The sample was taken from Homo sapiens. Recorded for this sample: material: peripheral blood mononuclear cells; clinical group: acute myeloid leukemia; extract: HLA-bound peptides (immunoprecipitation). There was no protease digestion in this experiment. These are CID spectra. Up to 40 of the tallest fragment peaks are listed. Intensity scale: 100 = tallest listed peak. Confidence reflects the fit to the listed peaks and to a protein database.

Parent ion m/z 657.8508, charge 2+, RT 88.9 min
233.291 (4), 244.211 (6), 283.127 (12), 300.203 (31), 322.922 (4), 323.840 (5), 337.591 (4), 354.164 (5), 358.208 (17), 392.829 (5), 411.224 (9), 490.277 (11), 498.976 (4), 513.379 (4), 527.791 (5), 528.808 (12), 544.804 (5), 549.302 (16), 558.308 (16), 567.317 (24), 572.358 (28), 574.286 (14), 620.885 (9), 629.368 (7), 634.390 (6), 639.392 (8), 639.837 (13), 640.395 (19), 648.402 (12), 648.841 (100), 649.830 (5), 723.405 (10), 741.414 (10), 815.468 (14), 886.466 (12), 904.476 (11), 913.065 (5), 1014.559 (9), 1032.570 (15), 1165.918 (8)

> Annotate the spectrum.
y2 283.127, y3 411.224, y4 574.286, y6 815.468, y8++ 528.808, b6 741.414, b7 904.476, b8 1032.570, b9++ 567.317, b3-H2O 354.164, b6-H2O 723.405, b7-H2O 886.466, b8-H2O 1014.559, b9-H2O++ 558.308, parent-H2O++ 648.841

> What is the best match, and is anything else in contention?
* EELQKIYKTY 99%